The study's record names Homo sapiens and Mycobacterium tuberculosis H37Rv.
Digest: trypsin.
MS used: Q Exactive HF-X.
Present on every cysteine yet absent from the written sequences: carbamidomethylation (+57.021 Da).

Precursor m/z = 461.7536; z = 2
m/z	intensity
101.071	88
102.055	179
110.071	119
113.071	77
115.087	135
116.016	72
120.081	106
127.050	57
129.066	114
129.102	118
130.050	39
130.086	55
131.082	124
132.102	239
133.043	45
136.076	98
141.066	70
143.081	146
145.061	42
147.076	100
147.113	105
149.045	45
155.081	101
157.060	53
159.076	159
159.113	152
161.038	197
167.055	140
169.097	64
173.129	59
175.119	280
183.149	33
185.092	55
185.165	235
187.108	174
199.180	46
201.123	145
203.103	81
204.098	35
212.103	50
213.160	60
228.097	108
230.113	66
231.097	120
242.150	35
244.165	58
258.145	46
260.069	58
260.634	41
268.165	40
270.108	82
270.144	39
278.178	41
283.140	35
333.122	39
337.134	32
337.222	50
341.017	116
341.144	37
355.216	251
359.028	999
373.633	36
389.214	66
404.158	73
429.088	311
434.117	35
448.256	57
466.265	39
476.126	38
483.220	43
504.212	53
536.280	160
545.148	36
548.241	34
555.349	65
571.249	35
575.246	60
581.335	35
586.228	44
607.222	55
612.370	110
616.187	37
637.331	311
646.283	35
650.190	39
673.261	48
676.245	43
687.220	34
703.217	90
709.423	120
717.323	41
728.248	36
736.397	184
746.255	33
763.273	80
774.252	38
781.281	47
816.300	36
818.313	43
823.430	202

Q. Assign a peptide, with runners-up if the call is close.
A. VSVTFVDR, 99%

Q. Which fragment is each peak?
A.
120.081  immonium F
159.113  a2
169.097  b2-H2O
175.119  y1
187.108  b2
268.165  b3-H2O
389.214  y3
536.280  y4
637.331  y5
736.397  y6
823.430  y7

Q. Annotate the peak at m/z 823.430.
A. m/z 823.430 is y7: the last 7 residues (SVTFVDR), charge 1+.

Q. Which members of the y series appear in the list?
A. y1, y3, y4, y5, y6 and y7.

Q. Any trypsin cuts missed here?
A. No site was missed.